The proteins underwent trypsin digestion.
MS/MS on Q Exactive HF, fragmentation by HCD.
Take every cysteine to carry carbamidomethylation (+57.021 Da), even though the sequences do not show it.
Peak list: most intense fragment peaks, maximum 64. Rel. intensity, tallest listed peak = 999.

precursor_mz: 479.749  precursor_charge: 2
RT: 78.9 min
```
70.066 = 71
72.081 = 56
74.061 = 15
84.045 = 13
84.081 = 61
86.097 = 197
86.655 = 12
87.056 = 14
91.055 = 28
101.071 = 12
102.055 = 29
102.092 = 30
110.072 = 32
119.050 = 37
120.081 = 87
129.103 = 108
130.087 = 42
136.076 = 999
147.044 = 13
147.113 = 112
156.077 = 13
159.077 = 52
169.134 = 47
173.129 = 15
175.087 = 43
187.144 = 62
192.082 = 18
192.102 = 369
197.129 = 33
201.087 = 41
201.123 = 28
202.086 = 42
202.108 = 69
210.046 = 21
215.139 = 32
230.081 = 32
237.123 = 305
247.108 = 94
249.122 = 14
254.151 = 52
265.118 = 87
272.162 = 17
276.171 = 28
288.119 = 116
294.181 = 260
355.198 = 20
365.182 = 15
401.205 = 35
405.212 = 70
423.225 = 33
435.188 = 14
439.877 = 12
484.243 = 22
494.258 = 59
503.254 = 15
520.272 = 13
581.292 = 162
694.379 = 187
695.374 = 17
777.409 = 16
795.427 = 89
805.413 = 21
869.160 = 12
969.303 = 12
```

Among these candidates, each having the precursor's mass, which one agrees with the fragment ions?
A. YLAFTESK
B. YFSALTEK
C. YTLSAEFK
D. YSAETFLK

Select C (YTLSAEFK). Ion matches (b and y): 2 for A, 2 for B, 8 for C and 2 for D.

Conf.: 99%
What each peak is:
mz,ion
136.076,imm. Y
237.123,a2+
294.181,y2+
86.097,imm. L/I
694.379,y6+
581.292,y5+
288.119,internal SAE
147.113,y1+
129.103,y1-H2O+
247.108,b2-H2O+
795.427,y7+
265.118,b2+
120.081,imm. F
405.212,y3-H2O+
187.144,internal TL-CO
84.081,imm. K-NH3
494.258,y4+
159.077,internal SA
254.151,internal LSA-H2O
130.087,y1-NH3+
201.087,internal AE
401.205,internal LSAE
197.129,internal TL-H2O
423.225,y3+
215.139,internal TL
102.055,imm. E
201.123,internal LS
276.171,y2-H2O+
272.162,internal LSA
777.409,y7-H2O+
74.061,imm. T
173.129,internal LS-CO
435.188,internal SAEF
84.045,imm. E-H2O